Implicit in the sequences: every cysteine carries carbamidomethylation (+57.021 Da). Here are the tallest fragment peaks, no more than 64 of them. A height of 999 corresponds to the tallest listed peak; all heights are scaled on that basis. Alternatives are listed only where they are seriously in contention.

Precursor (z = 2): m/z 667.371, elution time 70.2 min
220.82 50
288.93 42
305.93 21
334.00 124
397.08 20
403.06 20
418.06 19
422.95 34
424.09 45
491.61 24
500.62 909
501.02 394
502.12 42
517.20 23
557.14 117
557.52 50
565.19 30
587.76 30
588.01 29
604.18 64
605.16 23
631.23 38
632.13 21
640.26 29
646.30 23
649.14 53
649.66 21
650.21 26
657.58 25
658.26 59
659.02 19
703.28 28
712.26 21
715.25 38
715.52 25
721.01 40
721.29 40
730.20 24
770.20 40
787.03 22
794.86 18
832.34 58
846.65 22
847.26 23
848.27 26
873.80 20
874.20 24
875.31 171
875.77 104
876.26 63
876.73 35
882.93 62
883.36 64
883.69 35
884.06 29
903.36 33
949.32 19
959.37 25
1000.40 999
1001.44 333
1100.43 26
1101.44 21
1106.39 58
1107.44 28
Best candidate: YGIPAEVSVALSK (99%)
Molecular formula: C61H100N14O19
Backbone bonds with an ion: 9 of 12
Precursor neutral mass: 1332.727 Da
Residues the ladder does not order: Y1-G2, A10-L11, S12-K13
Annotation:
305.93,a(3)
334.00,b(3)
403.06,a(4)
418.06,y(4)
500.62,y(10) 2+
502.12,b(5)
517.20,y(5)
557.14,y(11) 2+
604.18,y(6)
605.16,y(6) isotope
631.23,b(6)
632.13,b(6) isotope
658.26,parent-H2O 2+
703.28,y(7)
712.26,b(7)-H2O
730.20,b(7)
832.34,y(8)
903.36,y(9)
959.37,a(10)
1000.40,y(10)
1001.44,y(10) isotope
1100.43,b(11)
1101.44,b(11) isotope

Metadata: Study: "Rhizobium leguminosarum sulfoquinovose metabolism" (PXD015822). The material is from Rhizobium cf. leguminosarum. Proteins were digested with trypsin. These are CID spectra acquired on LTQ Orbitrap Elite. MS2 resolution: low (0.5 m/z tolerance).